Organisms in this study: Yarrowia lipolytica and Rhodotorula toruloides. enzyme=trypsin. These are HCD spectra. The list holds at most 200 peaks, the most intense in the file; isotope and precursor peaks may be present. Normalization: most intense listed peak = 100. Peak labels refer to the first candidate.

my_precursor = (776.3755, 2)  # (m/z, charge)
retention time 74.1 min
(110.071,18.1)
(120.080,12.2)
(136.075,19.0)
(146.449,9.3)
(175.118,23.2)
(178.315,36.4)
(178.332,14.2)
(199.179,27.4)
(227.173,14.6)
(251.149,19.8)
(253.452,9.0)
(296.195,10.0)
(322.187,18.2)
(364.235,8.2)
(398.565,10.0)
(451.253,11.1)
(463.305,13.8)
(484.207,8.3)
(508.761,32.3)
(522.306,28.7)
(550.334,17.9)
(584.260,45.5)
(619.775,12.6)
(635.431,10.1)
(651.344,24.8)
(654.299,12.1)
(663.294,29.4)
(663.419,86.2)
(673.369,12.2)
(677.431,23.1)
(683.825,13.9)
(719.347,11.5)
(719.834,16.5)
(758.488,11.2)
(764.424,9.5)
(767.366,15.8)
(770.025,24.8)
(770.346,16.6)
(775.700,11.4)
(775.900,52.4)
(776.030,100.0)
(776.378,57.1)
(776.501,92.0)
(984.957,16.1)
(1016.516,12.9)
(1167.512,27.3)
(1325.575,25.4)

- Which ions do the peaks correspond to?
  - y1 +R, 175.12
- y2 +F, 322.19
- y4 +SL, 522.31
- y5 +E, 651.34
- y6 +L, 764.42
- y7²⁺ +H, 451.25
- y8 +D, 1016.52
- y8²⁺, 508.76
- y9 +C(+47.98), 1167.51
- y9²⁺, 584.26
- y10²⁺ +A, 619.78
- y11 +S, 1325.58
- y11²⁺, 663.29
- y12²⁺ +L, 719.83
- b2 +IL, 227.17
- b3-H2O, 296.20
- a2, 199.18
- p-H2O²⁺, 767.37
- p²⁺, 776.38
- int(HL), 251.15
- imm(H), 110.07
- imm(F), 120.08

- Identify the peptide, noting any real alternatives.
  1. ILSAC(+47.98)DHLESLFR (confidence 90%)

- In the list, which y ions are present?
  y1, y2, y4, y5, y6, y7, y8, y9, y10, y11 and y12.

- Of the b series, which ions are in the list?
  b2.

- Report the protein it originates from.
  Ubiquinone biosynthesis monooxygenase COQ6, mitochondrial (COQ6, A0A061ARR4, Rhodotorula toruloides), residues 529 to 541 (shared; other genes: 2).